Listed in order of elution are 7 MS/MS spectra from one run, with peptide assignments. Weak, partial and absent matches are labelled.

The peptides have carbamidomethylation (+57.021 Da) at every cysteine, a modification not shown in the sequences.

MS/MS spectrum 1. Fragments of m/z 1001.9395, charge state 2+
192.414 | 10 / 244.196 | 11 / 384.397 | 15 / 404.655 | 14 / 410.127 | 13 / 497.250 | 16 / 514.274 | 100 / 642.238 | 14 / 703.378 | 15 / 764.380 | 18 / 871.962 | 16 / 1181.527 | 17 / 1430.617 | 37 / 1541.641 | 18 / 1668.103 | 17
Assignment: QNSNQSYNSSQSYPQNR as its M+1 isotope - 60%
What each peak is:
| m/z | ion |
|---|---|
| 514.274 | y4 |
| 1430.617 | y12 |
| 1541.641 | y13-NH3 |
| 764.380 | y6 |
| 497.250 | y4-NH3 |
| 642.238 | b6-NH3 |

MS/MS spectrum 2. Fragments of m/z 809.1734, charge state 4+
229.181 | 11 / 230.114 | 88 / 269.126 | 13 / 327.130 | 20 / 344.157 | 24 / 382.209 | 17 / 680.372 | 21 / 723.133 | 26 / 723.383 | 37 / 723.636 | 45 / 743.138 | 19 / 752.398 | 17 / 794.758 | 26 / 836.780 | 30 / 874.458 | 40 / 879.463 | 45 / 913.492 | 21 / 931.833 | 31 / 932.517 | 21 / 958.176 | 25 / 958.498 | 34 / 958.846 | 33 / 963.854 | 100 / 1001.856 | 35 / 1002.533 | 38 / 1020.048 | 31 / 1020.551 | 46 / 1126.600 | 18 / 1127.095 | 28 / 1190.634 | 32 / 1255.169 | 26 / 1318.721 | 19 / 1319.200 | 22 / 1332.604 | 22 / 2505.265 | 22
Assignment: TQNPGVQQQN(+0.98)VPRPPQQQQQQRPAPTGPK - 25% or TQNPGVQQQNVPRPPQQQQQQRPAPTGPK as its M+1 isotope - 20% or TQNPGVQQ(+0.98)QNVPRPPQQQQQQRPAPTGPK - 10% or TQNPGVQQQNVPRPPQQ(+0.98)QQQQRPAPTGPK - 5%
What each peak is (top candidate):
| m/z | ion |
|---|---|
| 230.114 | b2 |
| 1020.551 | y18²⁺+i |
| 723.383 | y13-H2O²⁺ |
| 1190.634 | y11-NH3 |
| 931.833 | y25³⁺ |
| 1020.048 | y18²⁺ |
| 1127.095 | y20²⁺ |
| 1255.169 | y22²⁺ |
| 344.157 | b3 |
| 1319.200 | y23²⁺ |
| 680.372 | y18³⁺ |
| 327.130 | b3-NH3 |
| 382.209 | int PGVQ |
| 269.126 | int NPG |

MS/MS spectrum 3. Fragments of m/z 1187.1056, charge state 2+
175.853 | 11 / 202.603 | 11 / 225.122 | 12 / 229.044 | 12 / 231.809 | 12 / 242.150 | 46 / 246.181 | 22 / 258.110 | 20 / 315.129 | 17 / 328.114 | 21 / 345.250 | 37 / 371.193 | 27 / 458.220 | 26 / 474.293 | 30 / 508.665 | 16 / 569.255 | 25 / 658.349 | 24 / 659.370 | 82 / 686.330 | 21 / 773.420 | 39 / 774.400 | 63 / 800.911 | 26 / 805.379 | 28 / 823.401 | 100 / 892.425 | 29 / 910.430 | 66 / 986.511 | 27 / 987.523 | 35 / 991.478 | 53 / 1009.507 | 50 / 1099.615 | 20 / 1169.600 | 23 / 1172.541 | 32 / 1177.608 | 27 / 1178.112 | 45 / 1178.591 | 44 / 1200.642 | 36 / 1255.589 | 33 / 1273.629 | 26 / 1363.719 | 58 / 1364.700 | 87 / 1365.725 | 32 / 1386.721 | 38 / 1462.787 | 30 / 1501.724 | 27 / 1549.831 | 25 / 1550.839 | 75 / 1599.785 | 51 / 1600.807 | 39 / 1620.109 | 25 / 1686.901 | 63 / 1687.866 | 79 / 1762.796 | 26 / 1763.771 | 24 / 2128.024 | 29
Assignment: LQESEVHSVYTLNVNGQEVVK as its M+1 isotope - 85%
Order not fixed by the main ion series: L1-Q2, E5-V6, N13-V14, G16-Q17, V20-K21
What each peak is:
| m/z | ion |
|---|---|
| 823.401 | b7 |
| 659.370 | y6 |
| 1550.839 | y14+i |
| 910.430 | b8 |
| 1686.901 | y15 |
| 1363.719 | y12 |
| 991.478 | b9-H2O |
| 1599.785 | b14 |
| 1009.507 | b9 |
| 242.150 | b2 |
| 1178.112 | parent-NH3²⁺ |
| 773.420 | y7 |
| 345.250 | y3 |
| 1200.642 | y11 |
| 987.523 | y9+i |
| 1255.589 | b11-H2O |
| 1172.541 | b10 |
| 1462.787 | y13 |
| 474.293 | y4 |
| 892.425 | b8-H2O |
| 805.379 | b7-H2O |
| 1177.608 | parent-H2O²⁺ |
| 371.193 | b3 |
| 986.511 | y9 |
| 1273.629 | b11 |
| 458.220 | b4 |
| 1549.831 | y14 |
| 569.255 | b5-H2O |
| 246.181 | y2 |
| 686.330 | b6 |
| 258.110 | int QE |
| 1099.615 | y10 |
| 315.129 | int GQE |
| 225.122 | b2-NH3 |

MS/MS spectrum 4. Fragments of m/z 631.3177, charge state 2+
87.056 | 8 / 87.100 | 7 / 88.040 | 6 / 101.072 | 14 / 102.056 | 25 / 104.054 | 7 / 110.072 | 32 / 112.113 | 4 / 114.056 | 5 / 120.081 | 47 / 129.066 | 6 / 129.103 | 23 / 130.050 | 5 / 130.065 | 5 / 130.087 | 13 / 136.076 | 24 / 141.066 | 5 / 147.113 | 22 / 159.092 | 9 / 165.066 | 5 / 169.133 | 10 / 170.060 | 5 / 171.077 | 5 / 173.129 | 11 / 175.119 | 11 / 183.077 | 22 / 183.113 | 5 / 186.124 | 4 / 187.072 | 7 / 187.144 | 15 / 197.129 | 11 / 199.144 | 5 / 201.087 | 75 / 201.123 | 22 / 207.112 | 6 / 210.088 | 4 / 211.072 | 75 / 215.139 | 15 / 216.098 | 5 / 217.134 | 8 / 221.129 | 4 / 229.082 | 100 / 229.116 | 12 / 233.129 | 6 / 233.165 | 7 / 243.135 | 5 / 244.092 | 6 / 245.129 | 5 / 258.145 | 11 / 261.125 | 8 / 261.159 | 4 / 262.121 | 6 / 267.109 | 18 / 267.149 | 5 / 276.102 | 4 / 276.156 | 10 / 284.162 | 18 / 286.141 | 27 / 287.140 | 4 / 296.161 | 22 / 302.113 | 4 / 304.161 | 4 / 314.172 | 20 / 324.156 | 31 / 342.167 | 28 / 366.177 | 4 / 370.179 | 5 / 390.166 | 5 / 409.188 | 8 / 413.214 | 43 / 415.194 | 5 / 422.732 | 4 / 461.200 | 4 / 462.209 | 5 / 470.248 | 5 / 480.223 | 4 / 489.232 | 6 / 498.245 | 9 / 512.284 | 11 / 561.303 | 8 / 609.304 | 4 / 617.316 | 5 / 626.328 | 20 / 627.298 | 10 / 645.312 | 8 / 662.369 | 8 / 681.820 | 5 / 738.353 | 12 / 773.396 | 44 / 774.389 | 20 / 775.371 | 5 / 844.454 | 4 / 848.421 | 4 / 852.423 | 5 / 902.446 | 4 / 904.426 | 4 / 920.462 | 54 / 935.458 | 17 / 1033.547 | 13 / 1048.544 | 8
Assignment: (+26.02)-DSLFFNVHEK - 85%
Mass error: +5.5 ppm
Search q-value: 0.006
Order not fixed by the main ion series: D1-S2
What each peak is:
| m/z | ion |
|---|---|
| 229.082 | b2 |
| 211.072 | b2-H2O |
| 201.087 | a2 |
| 920.462 | y7 |
| 120.081 | imm. F |
| 773.396 | y6 |
| 413.214 | y3 |
| 110.072 | imm. H |
| 324.156 | b3-H2O |
| 342.167 | b3 |
| 102.056 | imm. E |
| 129.103 | y1-H2O |
| 201.123 | int SL |
| 147.113 | y1 |
| 314.172 | a3 |
| 626.328 | y5 |
| 267.109 | int HE |
| 130.087 | y1-NH3 |
| 1033.547 | y8 |
| 512.284 | y4 |
| 173.129 | int SL-CO |
| 258.145 | y2-H2O |
| 276.156 | y2 |
| 498.245 | int FNVH |
| 409.188 | int FFN |
| 87.056 | imm. N |
| 233.165 | int LF-CO |
| 88.040 | imm. D |
| 489.232 | b4 |
| 262.121 | int FN |
| 114.056 | a1 |
| 183.113 | int SL-H2O |
| 366.177 | int VHE |
| 480.223 | int NVHE |
| 609.304 | y5-NH3 |
| 902.446 | y7-H2O |
| 261.159 | int LF |

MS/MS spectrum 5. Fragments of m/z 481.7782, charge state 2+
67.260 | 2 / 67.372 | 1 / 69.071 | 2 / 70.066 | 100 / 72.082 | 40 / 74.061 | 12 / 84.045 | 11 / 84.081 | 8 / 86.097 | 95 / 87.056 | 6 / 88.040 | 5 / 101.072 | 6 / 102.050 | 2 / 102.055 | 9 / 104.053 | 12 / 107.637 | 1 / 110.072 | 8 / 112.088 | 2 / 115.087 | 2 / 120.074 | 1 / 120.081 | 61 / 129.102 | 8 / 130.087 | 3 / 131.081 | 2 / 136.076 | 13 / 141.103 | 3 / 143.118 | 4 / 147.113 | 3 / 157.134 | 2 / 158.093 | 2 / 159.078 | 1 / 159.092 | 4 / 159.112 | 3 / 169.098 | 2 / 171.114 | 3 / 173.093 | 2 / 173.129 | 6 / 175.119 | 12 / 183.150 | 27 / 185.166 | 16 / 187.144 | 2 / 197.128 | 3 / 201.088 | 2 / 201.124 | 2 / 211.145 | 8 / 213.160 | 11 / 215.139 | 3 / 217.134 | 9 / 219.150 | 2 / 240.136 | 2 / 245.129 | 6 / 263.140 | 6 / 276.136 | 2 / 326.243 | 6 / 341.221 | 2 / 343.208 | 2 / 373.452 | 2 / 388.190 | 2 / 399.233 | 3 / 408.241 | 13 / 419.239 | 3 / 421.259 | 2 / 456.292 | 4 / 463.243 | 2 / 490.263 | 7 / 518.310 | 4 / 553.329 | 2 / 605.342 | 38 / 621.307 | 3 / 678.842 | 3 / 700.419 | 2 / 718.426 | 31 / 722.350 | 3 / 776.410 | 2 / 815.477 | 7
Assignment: FPLSVRPF - 99%
Mass error: +3.4 ppm
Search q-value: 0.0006
Order not fixed by the main ion series: none
What each peak is:
| m/z | ion |
|---|---|
| 70.066 | imm. P |
| 86.097 | imm. L/I |
| 120.081 | imm. F |
| 72.082 | imm. V |
| 605.342 | y5 |
| 718.426 | y6 |
| 183.150 | int PL-CO |
| 408.241 | y7²⁺ |
| 217.134 | a2 |
| 211.145 | int PL |
| 815.477 | y7 |
| 245.129 | b2 |
| 173.129 | int LS-CO |
| 263.140 | y2 |
| 456.292 | int LSVR |
| 518.310 | y4 |
| 419.239 | y3 |
| 399.233 | b7²⁺ |
| 201.124 | int LS |
| 700.419 | b6 |
| 112.088 | imm. R-NH3 |
| 343.208 | int SVR |

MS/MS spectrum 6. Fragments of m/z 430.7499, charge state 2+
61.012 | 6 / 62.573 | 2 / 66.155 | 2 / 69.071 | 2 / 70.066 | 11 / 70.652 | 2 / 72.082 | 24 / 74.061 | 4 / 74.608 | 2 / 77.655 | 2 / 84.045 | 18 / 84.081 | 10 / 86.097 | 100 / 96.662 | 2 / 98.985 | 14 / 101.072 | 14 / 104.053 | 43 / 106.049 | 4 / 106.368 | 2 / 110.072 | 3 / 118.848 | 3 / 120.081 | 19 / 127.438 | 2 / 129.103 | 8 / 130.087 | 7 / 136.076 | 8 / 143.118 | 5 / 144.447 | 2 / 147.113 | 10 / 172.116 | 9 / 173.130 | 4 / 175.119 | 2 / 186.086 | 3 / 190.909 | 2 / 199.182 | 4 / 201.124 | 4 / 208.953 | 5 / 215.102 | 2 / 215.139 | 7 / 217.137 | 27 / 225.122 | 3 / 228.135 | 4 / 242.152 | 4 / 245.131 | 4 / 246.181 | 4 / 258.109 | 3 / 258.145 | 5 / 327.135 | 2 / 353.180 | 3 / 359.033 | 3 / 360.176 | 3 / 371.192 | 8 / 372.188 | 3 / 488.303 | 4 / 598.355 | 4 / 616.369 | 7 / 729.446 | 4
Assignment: MLQEIVK - 70%
What each peak is:
| m/z | ion |
|---|---|
| 86.097 | imm. L/I |
| 104.053 | imm. M |
| 217.137 | a2 |
| 72.082 | imm. V |
| 84.045 | imm. E-H2O |
| 101.072 | imm. Q |
| 84.081 | imm. K-NH3 |
| 147.113 | y1 |
| 371.192 | int LQE |
| 129.103 | y1-H2O |
| 616.369 | y5 |
| 130.087 | y1-NH3 |
| 598.355 | y5-H2O |
| 729.446 | y6 |
| 242.152 | int LQ |
| 245.131 | b2 |
| 488.303 | y4 |
| 246.181 | y2 |
| 258.109 | int QE |
| 353.180 | int LQE-H2O |

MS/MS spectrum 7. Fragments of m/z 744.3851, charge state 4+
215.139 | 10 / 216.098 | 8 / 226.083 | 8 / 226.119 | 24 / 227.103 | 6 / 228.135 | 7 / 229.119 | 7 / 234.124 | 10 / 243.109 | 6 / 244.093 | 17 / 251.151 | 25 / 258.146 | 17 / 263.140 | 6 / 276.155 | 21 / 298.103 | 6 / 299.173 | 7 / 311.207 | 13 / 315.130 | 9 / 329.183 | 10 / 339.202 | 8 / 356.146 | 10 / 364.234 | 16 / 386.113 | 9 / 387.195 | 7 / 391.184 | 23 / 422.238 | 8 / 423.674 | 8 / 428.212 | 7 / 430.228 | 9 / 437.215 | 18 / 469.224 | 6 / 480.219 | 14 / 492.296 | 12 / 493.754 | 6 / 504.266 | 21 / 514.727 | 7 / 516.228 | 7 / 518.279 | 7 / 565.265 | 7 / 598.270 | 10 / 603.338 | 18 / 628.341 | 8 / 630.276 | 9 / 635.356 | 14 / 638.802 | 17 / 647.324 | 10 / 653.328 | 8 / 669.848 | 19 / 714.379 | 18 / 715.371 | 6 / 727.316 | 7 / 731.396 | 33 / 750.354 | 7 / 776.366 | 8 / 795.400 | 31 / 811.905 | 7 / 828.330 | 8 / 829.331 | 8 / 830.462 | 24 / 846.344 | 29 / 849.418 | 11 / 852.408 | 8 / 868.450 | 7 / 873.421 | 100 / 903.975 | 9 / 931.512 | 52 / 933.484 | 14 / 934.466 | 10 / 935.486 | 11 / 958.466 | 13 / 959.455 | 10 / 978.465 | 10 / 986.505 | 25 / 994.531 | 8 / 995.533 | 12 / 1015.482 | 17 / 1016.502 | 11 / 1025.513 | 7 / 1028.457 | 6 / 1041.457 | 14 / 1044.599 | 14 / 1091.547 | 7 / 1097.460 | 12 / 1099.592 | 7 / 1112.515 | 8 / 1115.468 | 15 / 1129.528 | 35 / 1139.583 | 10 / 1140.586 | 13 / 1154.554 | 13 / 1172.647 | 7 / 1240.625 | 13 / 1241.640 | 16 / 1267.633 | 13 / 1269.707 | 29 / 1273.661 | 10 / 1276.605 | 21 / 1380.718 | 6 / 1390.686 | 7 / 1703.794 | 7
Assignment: LHIQSTDYGNFLANEPGAITVQVIDEK as its M+2 isotope - 99%
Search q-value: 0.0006
Order not fixed by the main ion series: L1-H2, S5-D7, L12-E15, G17-A18, E26-K27
What each peak is:
| m/z | ion |
|---|---|
| 931.512 | y8 |
| 1129.528 | b10 |
| 731.396 | y6 |
| 795.400 | b7 |
| 1269.707 | y12 |
| 251.151 | b2 |
| 830.462 | y7 |
| 226.119 | int PGA |
| 391.184 | y3 |
| 504.266 | y4 |
| 276.155 | y2 |
| 1276.605 | b11 |
| 603.338 | y5 |
| 714.379 | y6-NH3 |
| 638.802 | b11²⁺ |
| 258.146 | y2-H2O |
| 1015.482 | b9 |
| 364.234 | b3 |
| 635.356 | y12²⁺ |
| 1044.599 | y9 |
| 958.466 | b8 |
| 492.296 | b4 |
| 329.183 | int IQS |
| 315.130 | int ANE |
| 430.228 | int IQST |
| 339.202 | int PGAI |
| 852.408 | b15²⁺ |
| 1112.515 | b10-NH3 |
| 1172.647 | y11 |
| 428.212 | int LANE |
| 299.173 | int LAN |
| 1703.794 | b15 |
| 565.265 | b10²⁺ |
| 1380.718 | y13-H2O |

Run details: The proteins underwent trypsin digestion. Fragmentation used: HCD.